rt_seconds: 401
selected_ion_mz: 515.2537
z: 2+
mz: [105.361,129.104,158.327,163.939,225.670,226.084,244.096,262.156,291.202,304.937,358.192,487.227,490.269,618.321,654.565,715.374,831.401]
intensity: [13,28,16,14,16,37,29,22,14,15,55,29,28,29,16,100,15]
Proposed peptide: ENAPQVESR
Confidence: 0.99
Modified residues: none
Theoretical neutral mass: 1028.4887 Da
Mass error: +4.0 ppm
Matched intensity: 63%
Backbone bonds with an ion: 5 of 8
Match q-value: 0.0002
Source protein: Mitochondrial FAD-linked sulfhydryl oxidase ERV1 (ERV1, P27882)
Taxon: Saccharomyces cerevisiae
Stretches of unproven order: E1-N2, V6-E7, S8-R9
Peak labels:
* 226.084 = b2-H2O
* 244.096 = b2
* 262.156 = y2
* 358.192 = y6++
* 490.269 = y4
* 618.321 = y5
* 715.374 = y6

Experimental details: The sample is from Saccharomyces cerevisiae. Sample conditions: material: mitochondria; genotype: fmp40 deletion; method: Orbitrap Exploris 480, DDA positive mode. Enzyme used for proteolysis: trypsin. Dissociation method: HCD.